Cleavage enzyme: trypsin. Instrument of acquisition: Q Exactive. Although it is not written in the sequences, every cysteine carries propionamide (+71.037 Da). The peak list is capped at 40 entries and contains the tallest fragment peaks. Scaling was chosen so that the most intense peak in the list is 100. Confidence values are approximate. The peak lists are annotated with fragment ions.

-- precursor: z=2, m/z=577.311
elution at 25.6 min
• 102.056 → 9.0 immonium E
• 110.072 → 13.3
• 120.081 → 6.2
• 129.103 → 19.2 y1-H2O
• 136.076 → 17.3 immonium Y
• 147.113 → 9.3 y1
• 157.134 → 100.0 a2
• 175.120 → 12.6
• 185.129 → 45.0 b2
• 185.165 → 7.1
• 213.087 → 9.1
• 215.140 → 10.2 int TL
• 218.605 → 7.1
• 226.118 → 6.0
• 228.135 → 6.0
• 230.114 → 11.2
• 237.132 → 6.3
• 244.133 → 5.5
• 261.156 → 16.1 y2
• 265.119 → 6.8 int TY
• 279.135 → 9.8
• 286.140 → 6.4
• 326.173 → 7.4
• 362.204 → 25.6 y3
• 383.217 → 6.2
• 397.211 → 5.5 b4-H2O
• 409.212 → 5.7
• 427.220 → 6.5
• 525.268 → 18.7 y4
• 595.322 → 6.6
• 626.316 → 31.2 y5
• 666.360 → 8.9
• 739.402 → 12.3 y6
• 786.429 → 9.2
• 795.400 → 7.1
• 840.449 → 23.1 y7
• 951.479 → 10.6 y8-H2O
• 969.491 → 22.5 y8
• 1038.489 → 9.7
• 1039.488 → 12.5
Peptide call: ALETLTYTNK
Match confidence: high
PTMs: none; Molecular formula: C51H84N12O18; Intensity explained: 67%; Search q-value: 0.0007; Peptide ends: one end was not made by the enzyme; Order taken from the database: A1-L2